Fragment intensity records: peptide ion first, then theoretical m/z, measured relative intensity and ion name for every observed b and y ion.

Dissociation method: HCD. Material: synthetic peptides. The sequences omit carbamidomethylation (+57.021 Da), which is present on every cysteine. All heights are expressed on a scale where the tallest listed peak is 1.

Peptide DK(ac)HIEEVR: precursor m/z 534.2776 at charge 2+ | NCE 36
(645.357,1.00) = y5
(391.711,0.82) = y6++
(782.416,0.78) = y6
(532.273,0.67) = y4
(274.187,0.64) = y2
(423.199,0.41) = b3
(175.119,0.23) = y1
(476.764,0.21) = y7++
(403.230,0.18) = y3
(286.140,0.11) = b2
(536.283,0.07) = b4
(794.368,0.06) = b6
(665.325,0.05) = b5

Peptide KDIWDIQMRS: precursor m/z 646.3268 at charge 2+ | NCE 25
(935.440,1.00) = y7
(634.334,0.60) = y5
(749.361,0.60) = y6
(1048.524,0.60) = y8
(1163.551,0.60) = y9
(244.129,0.40) = b2
(357.213,0.40) = b3
(593.805,0.40) = b9++
(658.320,0.40) = b5
(521.250,0.20) = y4

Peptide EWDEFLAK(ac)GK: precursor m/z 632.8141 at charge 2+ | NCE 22
(445.277,1.00) = y4
(558.361,0.87) = y5
(705.429,0.78) = y6
(949.499,0.72) = y8
(204.134,0.57) = y2
(374.240,0.48) = y3
(834.472,0.30) = y7
(316.129,0.20) = b2
(475.253,0.09) = y8++
(560.199,0.08) = b4
(568.293,0.07) = y9++
(431.156,0.06) = b3
(707.267,0.06) = b5
(1061.494,0.06) = b8
(820.351,0.05) = b6
(147.113,0.04) = y1
(891.388,0.04) = b7
(353.218,0.02) = y6++
(417.740,0.02) = y7++

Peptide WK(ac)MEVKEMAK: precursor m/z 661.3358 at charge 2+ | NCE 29
(965.479,1.00) = y8
(357.192,0.57) = b2
(568.296,0.31) = y9++
(147.113,0.23) = y1
(834.439,0.22) = y7
(1135.585,0.22) = y9
(705.396,0.14) = y6
(478.233,0.13) = y4
(488.233,0.13) = b3
(606.328,0.13) = y5
(218.150,0.12) = y2
(349.190,0.11) = y3
(1175.559,0.09) = b9
(617.275,0.05) = b4
(1104.522,0.04) = b8
(716.344,0.03) = b5

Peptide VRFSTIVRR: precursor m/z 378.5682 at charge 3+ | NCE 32
(175.119,1.00) = y1
(439.764,0.97) = y7++
(591.325,0.64) = b5
(490.277,0.25) = b4
(704.409,0.23) = b6
(366.230,0.21) = y6++
(256.177,0.19) = b2
(430.288,0.19) = y3
(480.293,0.16) = b8++
(403.245,0.11) = b3
(331.220,0.09) = y2
(322.714,0.07) = y5++
(215.648,0.06) = y3++
(272.190,0.06) = y4++
(803.477,0.06) = b7
(543.373,0.04) = y4
(644.420,0.04) = y5
(731.452,0.04) = y6
(166.114,0.02) = y2++
(245.642,0.02) = b4++
(517.815,0.01) = y8++
(878.521,0.01) = y7

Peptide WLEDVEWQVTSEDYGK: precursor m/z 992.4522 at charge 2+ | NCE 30
(799.347,1.00) = y7
(1212.553,0.93) = y10
(1341.596,0.87) = y11
(898.415,0.72) = y8
(300.171,0.57) = b2
(698.299,0.57) = y6
(1026.474,0.53) = y9
(1684.734,0.50) = y14
(367.198,0.42) = y3
(544.240,0.38) = b4
(1555.691,0.30) = y13
(482.225,0.28) = y4
(429.213,0.25) = b3
(204.134,0.22) = y2
(643.309,0.22) = b5
(1440.664,0.21) = y12
(611.267,0.20) = y5
(772.351,0.16) = b6
(899.413,0.12) = y15++
(1086.489,0.08) = b8
(1797.818,0.08) = y15
(147.113,0.06) = y1
(958.430,0.05) = b7
(1185.557,0.05) = b9

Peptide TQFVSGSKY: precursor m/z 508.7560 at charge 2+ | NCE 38
(230.114,1.00) = b2
(541.262,0.54) = y5
(310.176,0.34) = y2
(787.398,0.32) = y7
(640.330,0.20) = y6
(377.182,0.18) = b3
(454.230,0.17) = y4
(397.208,0.11) = y3
(182.081,0.08) = y1

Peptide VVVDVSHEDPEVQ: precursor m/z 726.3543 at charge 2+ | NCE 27
(147.076,1.00) = y1
(1206.564,0.51) = b11
(246.145,0.48) = y2
(980.468,0.37) = b9
(199.144,0.35) = b2
(1305.632,0.33) = b12
(472.240,0.18) = y4
(1253.564,0.11) = y11
(603.786,0.08) = b11++
(865.441,0.08) = b8
(413.239,0.07) = b4
(1154.496,0.05) = y10
(298.213,0.04) = b3
(940.401,0.04) = y8
(490.738,0.03) = b9++
(539.264,0.03) = b10++
(736.399,0.03) = b7
(512.308,0.02) = b5
(1039.469,0.02) = y9
(1077.521,0.02) = b10

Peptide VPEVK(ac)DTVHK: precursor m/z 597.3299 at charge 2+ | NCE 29
(547.796,1.00) = y9++
(997.531,0.13) = y8
(868.489,0.11) = y7
(769.420,0.10) = y6
(326.171,0.08) = b3
(284.172,0.07) = y2
(197.128,0.05) = b2
(599.315,0.05) = y5
(1094.584,0.05) = y9
(147.113,0.04) = y1
(484.288,0.04) = y4
(524.277,0.03) = b9++
(811.420,0.03) = b7
(425.239,0.02) = b4
(499.269,0.02) = y8++
(710.372,0.02) = b6
(910.488,0.02) = b8
(385.214,0.01) = y6++
(434.748,0.01) = y7++
(595.345,0.01) = b5
(1047.547,0.01) = b9